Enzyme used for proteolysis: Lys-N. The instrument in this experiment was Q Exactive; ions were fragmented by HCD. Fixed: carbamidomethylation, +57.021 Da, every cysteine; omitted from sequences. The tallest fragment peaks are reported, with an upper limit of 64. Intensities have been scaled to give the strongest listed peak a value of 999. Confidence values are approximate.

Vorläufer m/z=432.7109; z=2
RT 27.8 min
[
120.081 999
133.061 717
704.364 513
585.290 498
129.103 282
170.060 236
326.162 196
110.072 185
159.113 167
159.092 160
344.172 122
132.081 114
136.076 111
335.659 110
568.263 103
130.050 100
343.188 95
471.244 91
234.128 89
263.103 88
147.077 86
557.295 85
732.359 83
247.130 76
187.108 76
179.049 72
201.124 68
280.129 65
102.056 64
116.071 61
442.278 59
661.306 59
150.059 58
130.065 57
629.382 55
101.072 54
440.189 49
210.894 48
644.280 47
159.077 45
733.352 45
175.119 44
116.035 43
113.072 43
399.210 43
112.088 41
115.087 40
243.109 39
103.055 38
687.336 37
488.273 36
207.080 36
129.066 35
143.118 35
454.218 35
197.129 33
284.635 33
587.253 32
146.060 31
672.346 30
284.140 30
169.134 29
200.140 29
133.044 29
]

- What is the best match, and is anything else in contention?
  WRAGNFN
Match probability: 0.98

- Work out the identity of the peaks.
  101.072 (int. AG-CO), 112.088 (R-NH3 immonium), 116.035 (y(1)-NH3), 120.081 (F immonium), 129.066 (int. AG), 133.061 (y(1)), 159.092 (W immonium), 243.109 (int. AGN), 263.103 (y(2)-NH3), 280.129 (y(2)), 284.635 (b(5)-NH3(2+)), 326.162 (b(2)-NH3), 343.188 (b(2)), 399.210 (int. RAGN), 454.218 (b(4)-NH3), 471.244 (b(4)), 557.295 (a(5)), 568.263 (b(5)-NH3), 585.290 (b(5)), 661.306 (y(6)-NH3), 704.364 (a(6)), 732.359 (b(6))

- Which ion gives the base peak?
  m/z 120.081 is identified as F immonium, representing the immonium ion of phenylalanine.

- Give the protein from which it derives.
  VWFA domain-containing protein (A0A1I8JFZ9), residues 714 to 720; the same sequence is also encoded elsewhere (other genes: 13).